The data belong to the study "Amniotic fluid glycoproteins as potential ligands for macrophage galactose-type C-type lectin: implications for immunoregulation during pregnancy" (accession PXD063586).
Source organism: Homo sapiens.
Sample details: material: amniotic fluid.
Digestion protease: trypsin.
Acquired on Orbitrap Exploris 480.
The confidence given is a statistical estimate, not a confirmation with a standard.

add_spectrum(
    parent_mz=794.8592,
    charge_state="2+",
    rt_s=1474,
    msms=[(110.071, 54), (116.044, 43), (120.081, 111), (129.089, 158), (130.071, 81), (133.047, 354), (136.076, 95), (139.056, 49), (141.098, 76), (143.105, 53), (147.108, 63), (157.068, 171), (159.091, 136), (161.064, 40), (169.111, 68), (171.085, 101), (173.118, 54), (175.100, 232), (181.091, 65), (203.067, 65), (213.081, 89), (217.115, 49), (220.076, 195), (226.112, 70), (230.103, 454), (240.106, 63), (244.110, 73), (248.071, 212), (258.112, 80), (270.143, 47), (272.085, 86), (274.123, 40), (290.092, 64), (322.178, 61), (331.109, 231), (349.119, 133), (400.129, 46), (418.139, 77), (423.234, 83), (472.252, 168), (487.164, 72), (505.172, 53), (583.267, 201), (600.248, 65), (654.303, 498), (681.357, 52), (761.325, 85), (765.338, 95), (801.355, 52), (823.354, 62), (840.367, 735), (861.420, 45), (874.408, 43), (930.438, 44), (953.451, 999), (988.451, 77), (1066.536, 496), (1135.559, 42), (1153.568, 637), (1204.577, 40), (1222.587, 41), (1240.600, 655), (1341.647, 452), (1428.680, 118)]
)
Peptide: C[Carbamidomethyl]STSSLLE[Carbamidomethyl]AC[Carbamidomethyl]TFR
Estimated probability: 0.90
Molecular formula: C64H105N19O24S2
Monoisotopic mass: 1587.7021 Da
Backbone bonds with an ion: 10 of 12
From protein: Serotransferrin (TF, P02787)
Species: Homo sapiens
Residues the ladder does not order: T11-R13
Explained peaks: 120.081 -> immonium F, 220.076 -> a2, 248.071 -> b2, 331.109 -> b3-H2O, 349.119 -> b3, 418.139 -> b4-H2O, 423.234 -> y3, 505.172 -> b5-H2O, 583.267 -> y4, 654.303 -> y5, 840.367 -> y6, 953.451 -> y7, 1066.536 -> y8, 1135.559 -> y9-H2O, 1153.568 -> y9, 1222.587 -> y10-H2O, 1240.600 -> y10, 1341.647 -> y11, 1428.680 -> y12